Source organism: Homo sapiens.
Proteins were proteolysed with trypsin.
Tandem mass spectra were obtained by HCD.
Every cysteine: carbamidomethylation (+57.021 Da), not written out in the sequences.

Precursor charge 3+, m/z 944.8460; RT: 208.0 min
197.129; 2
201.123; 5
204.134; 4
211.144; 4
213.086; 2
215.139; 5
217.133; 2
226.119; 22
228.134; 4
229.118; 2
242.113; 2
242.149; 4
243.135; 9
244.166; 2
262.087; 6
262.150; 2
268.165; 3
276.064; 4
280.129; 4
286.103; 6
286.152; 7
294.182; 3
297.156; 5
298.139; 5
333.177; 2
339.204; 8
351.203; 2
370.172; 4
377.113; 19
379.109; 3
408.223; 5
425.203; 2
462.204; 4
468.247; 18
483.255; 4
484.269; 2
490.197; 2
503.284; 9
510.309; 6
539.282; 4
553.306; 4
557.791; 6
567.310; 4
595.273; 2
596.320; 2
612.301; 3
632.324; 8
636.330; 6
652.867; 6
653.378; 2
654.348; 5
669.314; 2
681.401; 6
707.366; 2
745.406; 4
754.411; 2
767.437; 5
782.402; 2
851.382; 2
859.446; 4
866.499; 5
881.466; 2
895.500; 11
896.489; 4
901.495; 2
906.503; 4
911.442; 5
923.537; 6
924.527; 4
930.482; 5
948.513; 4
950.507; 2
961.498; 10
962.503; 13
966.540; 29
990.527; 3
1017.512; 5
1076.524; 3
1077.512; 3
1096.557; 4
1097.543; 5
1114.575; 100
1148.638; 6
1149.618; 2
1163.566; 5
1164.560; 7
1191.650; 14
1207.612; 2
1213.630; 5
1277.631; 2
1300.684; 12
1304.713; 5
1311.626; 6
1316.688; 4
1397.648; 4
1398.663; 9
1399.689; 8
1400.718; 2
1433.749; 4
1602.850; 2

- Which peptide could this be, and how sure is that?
  1) [Carbamyl]-GGKPGLTIQAPQLEVSVPSANIEGLEGK (99%)

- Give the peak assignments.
  - 197.129: internal VP
- 201.123: internal EV-CO
- 204.134: y2
- 215.139: internal LT
- 226.119: internal PQ
- 228.134: internal NI
- 229.118: internal EV
- 242.149: internal IQ
- 243.135: y5-H2O^2+
- 268.165: internal PGL
- 286.152: b3
- 297.156: internal QAP
- 333.177: y3
- 339.204: internal PQL
- 370.172: internal PSAN
- 468.247: internal PQLE
- 483.255: internal PSANI
- 503.284: y5
- 553.306: b6
- 557.791: y11^2+
- 567.310: internal PQLEV
- 596.320: b12^2+
- 632.324: y6
- 652.867: b13^2+
- 654.348: b7
- 745.406: y7
- 767.437: b8
- 859.446: y8
- 895.500: b9
- 930.482: y9
- 948.513: b10-H2O
- 966.540: b10
- 1017.512: y10
- 1096.557: y11-H2O
- 1097.543: y11-NH3
- 1114.575: y11
- 1191.650: b12
- 1213.630: y12
- 1300.684: y13
- 1304.713: b13
- 1433.749: b14
- 1602.850: b16-NH3